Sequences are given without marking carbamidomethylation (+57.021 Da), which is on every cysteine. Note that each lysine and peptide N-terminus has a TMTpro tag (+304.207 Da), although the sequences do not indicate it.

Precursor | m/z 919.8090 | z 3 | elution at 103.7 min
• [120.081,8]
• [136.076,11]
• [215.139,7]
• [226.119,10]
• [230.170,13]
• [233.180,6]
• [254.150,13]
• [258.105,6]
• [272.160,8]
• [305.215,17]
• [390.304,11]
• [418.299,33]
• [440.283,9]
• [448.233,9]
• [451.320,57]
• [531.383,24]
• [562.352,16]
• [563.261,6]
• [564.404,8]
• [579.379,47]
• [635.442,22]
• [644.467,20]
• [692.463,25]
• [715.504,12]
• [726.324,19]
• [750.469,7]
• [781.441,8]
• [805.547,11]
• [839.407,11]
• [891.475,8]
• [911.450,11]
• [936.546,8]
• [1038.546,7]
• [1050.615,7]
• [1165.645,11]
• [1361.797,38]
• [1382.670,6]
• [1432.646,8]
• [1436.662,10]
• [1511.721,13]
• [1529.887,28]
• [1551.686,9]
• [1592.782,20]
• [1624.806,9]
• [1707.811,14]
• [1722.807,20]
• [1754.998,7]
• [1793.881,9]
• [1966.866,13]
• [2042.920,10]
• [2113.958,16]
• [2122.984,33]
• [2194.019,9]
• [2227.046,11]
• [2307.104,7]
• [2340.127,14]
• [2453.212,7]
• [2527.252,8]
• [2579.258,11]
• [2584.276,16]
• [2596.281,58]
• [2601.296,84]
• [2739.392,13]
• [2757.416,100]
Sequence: no peptide assigned
Observed mass: 2756.405 Da

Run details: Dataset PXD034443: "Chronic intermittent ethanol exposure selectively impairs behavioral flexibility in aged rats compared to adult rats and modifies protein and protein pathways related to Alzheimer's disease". Sample from Rattus norvegicus. The proteins had been digested by trypsin. MS/MS acquired on Q Exactive HF.